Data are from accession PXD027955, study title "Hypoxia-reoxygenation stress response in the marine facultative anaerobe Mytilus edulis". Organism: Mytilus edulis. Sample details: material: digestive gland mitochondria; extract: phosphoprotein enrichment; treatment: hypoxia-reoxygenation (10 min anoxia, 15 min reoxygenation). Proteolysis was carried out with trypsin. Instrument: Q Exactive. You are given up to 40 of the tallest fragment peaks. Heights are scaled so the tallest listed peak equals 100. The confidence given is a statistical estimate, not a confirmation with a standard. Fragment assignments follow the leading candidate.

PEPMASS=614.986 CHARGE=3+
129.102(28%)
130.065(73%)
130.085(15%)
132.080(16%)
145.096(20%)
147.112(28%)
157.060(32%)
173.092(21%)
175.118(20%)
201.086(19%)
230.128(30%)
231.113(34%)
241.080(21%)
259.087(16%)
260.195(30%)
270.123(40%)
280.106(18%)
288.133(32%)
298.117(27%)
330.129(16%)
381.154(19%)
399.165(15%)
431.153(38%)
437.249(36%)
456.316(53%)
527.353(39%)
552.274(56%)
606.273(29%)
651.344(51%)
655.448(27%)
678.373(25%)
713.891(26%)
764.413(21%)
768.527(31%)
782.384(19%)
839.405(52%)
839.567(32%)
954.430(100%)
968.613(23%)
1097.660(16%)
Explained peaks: y1 +K at 147.11; y2 +I at 260.20; y4 +PV at 456.32; y5 +A at 527.35; y6 +K at 655.45; y7 +L at 768.53; y8 +A at 839.57; y9 +E at 968.61; y10 +E at 1097.66; y12²⁺ +EE at 678.37; y13²⁺ +A at 713.89; y14²⁺ +T at 764.41; y1-H2O at 129.10; y1-NH3 at 130.09; b2-H2O at 298.12; b3-H2O at 399.17; a2 at 288.13; internal-AEE at 330.13
Candidates:
1) EWTAEEEEALKAPVIK (prob. 0.99)
Mods: none
Bond coverage: 12 of 15
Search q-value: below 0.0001
Measured neutral mass: 1841.936 Da